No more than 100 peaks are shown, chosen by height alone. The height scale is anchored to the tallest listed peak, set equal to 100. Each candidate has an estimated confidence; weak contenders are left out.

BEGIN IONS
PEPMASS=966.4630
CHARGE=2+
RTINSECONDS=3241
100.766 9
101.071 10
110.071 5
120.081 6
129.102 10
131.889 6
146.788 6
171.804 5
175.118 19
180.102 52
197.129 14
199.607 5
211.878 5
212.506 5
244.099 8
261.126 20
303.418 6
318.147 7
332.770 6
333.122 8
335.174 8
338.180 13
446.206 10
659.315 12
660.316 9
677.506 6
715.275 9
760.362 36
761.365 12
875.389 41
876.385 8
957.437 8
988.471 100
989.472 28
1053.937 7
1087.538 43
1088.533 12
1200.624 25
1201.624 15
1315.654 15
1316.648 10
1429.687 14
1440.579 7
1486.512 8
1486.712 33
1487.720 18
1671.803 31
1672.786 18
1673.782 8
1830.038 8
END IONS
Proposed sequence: IM[Oxidation]GQGNDLVLDTSSFYR
Est. probability: 99%
Other candidates: -
Elemental formula: C83H130N22O29S
Calculated mass: 1930.9095 Da
Bond coverage: 13 of 16
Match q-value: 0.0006
Source protein: Phosphate-binding protein PstS 2 (pstS2, P9WGT9)
Position in protein: 285-301
Species: Mycobacterium tuberculosis
Observed mass: 1930.911 Da
Stretches of unproven order: I1-M2, S13-F15
Matched peaks: 175.118 y1+, 338.180 y2+, 659.315 y5+, 760.362 y6+, 875.389 y7+, 988.471 y8+, 1087.538 y9+, 1200.624 y10+, 1315.654 y11+, 1429.687 y12+, 1486.712 y13+, 1671.803 y15+, 261.126 b2+, 318.147 b3+, 446.206 b4+, 197.129 b2-CH4SO+, 715.275 b7-NH3+, 333.122 M[Oxidation]GQ internal, 101.071 Q immonium, 120.081 F immonium, 660.316 y5+ M+1, 761.365 y6+ M+1, 876.385 y7+ M+1, 989.472 y8+ M+1, 1088.533 y9+ M+1, 1201.624 y10+ M+1, 1316.648 y11+ M+1, 1487.720 y13+ M+1

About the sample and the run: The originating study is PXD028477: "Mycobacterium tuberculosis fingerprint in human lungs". Organisms in this study: Homo sapiens and Mycobacterium tuberculosis H37Rv. Conditions of this sample: material: exhaled breath condensate; extract: total protein, trypsin digest. Proteins were cut into peptides with trypsin. Instrument for these spectra: Q Exactive HF-X.